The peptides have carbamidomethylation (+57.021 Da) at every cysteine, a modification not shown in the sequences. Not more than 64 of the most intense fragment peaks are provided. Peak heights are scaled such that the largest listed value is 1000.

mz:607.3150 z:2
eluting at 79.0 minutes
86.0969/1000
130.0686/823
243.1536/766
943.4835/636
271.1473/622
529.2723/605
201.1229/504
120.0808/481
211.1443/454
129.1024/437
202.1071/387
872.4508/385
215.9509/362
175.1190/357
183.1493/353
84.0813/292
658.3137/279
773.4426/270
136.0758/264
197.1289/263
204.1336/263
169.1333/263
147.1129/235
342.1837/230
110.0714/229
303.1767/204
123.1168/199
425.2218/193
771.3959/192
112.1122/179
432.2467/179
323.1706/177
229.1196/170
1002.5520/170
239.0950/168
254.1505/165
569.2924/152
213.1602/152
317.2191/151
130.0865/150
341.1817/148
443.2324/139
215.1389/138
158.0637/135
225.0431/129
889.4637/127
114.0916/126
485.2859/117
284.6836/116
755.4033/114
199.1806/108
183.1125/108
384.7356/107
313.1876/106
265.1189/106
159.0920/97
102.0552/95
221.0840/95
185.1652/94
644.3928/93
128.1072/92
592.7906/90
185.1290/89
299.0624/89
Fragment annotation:
- 175.1190: y_1 +R
- 303.1767: y_2 +Q
- 529.2723: y_4 +PE
- 658.3137: y_5 +E
- 771.3959: y_6 +L
- 872.4508: y_7 +T
- 943.4835: y_8 +A
- 158.0637: b_1 +[Delta:H(2)C(2)]-M
- 271.1473: b_2 +L
- 342.1837: b_3 +A
- 443.2324: b_4 +T
- 425.2218: b_4-H2O
- 130.0686: a_1
- 243.1536: a_2
- 185.1290: int. LA
- 197.1289: int. TL-H2O
- 215.1389: int. TL
- 86.0969: imm(L/I)
- 102.0552: imm(E)
Hits:
1. [Delta:H(2)C(2)]-MLATLEPEQR: high, 85%
Modified residues: an acetaldehyde adduct on the N-terminus
Cleavages seen: 8 of 9
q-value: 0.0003
Precursor neutral mass: 1212.615 Da

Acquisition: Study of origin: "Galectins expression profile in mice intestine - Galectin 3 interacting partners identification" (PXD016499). Sample organism: Mus musculus. Recorded for this sample: strain: C57BL/6; material: jejunum enterocytes. Proteins were cut into peptides with trypsin. Frag. method: HCD.